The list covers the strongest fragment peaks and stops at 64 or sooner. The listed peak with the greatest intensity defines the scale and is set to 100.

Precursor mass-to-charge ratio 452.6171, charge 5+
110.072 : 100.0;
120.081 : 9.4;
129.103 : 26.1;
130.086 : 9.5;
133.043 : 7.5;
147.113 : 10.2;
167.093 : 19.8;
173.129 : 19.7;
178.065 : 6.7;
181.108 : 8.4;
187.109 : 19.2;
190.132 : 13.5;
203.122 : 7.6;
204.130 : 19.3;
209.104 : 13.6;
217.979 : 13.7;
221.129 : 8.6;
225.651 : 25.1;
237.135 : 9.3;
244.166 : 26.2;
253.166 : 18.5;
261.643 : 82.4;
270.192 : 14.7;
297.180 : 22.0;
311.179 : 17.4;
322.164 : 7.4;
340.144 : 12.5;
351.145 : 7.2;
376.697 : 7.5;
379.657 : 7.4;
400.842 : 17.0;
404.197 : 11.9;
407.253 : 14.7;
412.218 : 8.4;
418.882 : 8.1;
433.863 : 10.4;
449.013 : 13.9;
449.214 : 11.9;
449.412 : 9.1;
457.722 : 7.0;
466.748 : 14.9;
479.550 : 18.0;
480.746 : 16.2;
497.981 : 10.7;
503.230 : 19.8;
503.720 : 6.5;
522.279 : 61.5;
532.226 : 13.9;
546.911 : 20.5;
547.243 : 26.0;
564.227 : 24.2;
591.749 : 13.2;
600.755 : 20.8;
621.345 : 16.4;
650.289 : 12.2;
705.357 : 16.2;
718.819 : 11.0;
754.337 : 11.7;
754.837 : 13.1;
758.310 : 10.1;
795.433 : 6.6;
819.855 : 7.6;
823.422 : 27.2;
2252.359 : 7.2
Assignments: y(1) = 147.113, y(2) = 244.166, y(3) = 404.197, y(4) = 564.227, y(5)++ = 351.145, y(6) = 758.310, y(6)++ = 379.657, y(8)++ = 503.720, y(9)++ = 600.755, y(9)+++ = 400.842, y(10)++ = 650.289, y(10)+++ = 433.863, y(11)++ = 718.819, y(11)+++ = 479.550, y(12)++ = 754.337, y(12)+++ = 503.230, y(13)++ = 819.855, y(13)+++ = 546.911, b(2) = 270.192, b(3) = 407.253, b(3)++ = 204.130, b(4) = 522.279, b(4)++ = 261.643, b(5) = 621.345, b(5)++ = 311.179, b(6)++ = 376.697, b(7) = 823.422, b(7)++ = 412.218, b(8)++ = 480.746, y(1)-H2O = 129.103, y(1)-NH3 = 130.086, y(9)-H2O++ = 591.749, b(2)-NH3 = 253.166, a(7) = 795.433, p-H2O^5 = 449.013, p-NH3^5 = 449.214, int AH-CO = 181.108, int AH = 209.104, int HV = 237.135, int MAH = 340.144, H immonium = 110.072, F immonium = 120.081, C(cam) immonium = 133.043, p-NH3^5 13C = 449.412, y(13)+++ 13C = 547.243, y(12)++ 13C = 754.837
Match: LRHDVMAHVH[+57.0215]TFGHC[+57.0215]C[+57.0215]PK
Est. probability: 0.65
Other candidates: LRHDVMAHVHTFGH[+57.0215]C[+57.0215]C[+57.0215]PK (prob. 0.05); something else (prob. 0.30)

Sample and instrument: Sample species: Homo sapiens. Proteins were proteolysed with trypsin. The fragmentation method was HCD, and the measurements were made on Q Exactive.